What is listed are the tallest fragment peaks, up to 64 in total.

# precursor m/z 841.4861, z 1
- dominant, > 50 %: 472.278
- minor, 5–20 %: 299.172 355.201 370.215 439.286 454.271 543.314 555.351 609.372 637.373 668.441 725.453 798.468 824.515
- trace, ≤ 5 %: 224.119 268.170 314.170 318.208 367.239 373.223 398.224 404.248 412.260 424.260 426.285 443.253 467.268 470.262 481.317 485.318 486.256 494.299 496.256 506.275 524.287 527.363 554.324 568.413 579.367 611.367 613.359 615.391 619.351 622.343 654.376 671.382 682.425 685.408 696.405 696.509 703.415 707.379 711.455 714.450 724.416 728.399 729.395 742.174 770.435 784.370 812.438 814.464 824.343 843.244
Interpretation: GLQAPGLSV
P(correct): 0.99
Mods: none
Monoisotopic mass: 840.4705 Da
Precursor error: +9.9 ppm
Explained intensity: 55%
Species: Homo sapiens
Measured neutral mass: 840.479 Da
Residues whose order the peaks leave open: G1-L2
Peak assignments:
internal PGL	268.170
b3+	299.172
y3+	318.208
internal PGLS	355.201
b4+	370.215
y5-H2O+	454.271
b5+	467.268
y5+	472.278
b6-H2O+	506.275
b6+	524.287
y6+	543.314
a7+	609.372
b7-H2O+	619.351
b7+	637.373
y7-NH3+	654.376
y7+	671.382
a8+	696.405
b8-NH3+	707.379
b8+	724.416

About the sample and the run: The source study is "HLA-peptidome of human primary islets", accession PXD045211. Sample organism: Homo sapiens. Recorded for this sample: material: pancreatic islets; clinical group: non-diabetic donor; treatment: none (untreated); extract: HLA class I-bound peptides (W6/32 immunoprecipitation). Digestion: none; peptides measured without protease treatment. Mass spectrometer: timsTOF SCP.